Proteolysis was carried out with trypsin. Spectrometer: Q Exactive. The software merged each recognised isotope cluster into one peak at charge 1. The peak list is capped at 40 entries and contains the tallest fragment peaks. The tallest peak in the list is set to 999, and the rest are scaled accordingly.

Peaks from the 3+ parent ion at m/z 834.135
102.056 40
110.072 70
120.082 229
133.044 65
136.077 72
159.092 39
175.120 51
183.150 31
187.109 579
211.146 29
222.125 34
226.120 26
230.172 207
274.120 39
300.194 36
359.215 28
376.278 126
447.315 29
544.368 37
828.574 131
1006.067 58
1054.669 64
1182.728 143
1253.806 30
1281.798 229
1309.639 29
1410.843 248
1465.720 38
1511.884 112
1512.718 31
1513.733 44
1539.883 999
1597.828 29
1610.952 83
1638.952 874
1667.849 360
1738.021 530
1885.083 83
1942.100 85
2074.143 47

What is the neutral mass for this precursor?
The expression (m/z − 1.00728) × 3 evaluates to 2499.383 Da.

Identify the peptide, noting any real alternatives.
{"(+229.16)-AGLK(+229.16)PEQVEEVVFGC(+57.02)VLPA": "secure"}

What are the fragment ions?
- 102.056: imm E
- 120.082: imm F
- 133.044: imm C(cam)
- 183.150: int(LP-CO)
- 187.109: y2
- 211.146: int(LP)
- 230.172: whole tag
- 300.194: y3
- 828.574: b4
- 1054.669: b6
- 1182.728: b7
- 1253.806: a8
- 1281.798: b8
- 1410.843: b9
- 1511.884: a10
- 1539.883: b10
- 1610.952: a11
- 1638.952: b11
- 1738.021: b12
- 1885.083: b13
- 1942.100: b14

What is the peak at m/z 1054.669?
m/z 1054.669 = b6; the first 6 residues (AGLKPE), charge 1+.

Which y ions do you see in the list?
y2 and y3.